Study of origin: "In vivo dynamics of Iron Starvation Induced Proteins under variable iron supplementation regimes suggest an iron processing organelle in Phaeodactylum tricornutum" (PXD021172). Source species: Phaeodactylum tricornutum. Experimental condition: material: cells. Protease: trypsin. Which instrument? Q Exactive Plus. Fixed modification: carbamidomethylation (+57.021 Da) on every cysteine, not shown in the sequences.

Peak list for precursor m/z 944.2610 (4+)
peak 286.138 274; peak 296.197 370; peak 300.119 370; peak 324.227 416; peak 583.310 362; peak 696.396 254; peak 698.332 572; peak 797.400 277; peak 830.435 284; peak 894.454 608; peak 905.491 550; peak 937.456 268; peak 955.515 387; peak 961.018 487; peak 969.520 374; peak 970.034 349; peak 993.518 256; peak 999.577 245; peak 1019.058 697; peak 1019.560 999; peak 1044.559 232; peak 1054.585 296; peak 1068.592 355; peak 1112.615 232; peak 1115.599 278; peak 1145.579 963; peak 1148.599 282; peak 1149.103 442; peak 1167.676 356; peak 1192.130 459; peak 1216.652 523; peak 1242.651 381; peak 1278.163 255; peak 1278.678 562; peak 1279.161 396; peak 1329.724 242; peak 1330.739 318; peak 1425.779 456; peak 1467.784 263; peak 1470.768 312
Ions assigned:
1019.56,y19^2+i
1019.06,y19^2
905.49,y17^2
961.02,y18-NH3^2
1192.13,y22^2
1149.10,y21^2+i
324.23,b3
955.52,y9
1242.65,y23^2
969.52,y18^2
300.12,internal PDS
583.31,internal PDSIGL
1167.68,y11
1068.59,y20^2
1330.74,y12
1054.59,y10
1148.60,y21^2
286.14,internal GLD
1467.78,y13
1278.16,y24^2
696.40,y6
Candidate: LLPVPDSIGLDVATSCVVQGLTAHYLVTSAHADLIK
How sure: fairly confident
Molecular formula: C169H277N43O52S
Theoretical neutral mass: 3773.0073 Da
Precursor mass error: +2.0 ppm
Share of listed intensity explained: 54%
Backbone bonds with an ion: 15 of 35
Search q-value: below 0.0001
Taxon: Phaeodactylum tricornutum
Observed mass: 3773.015 Da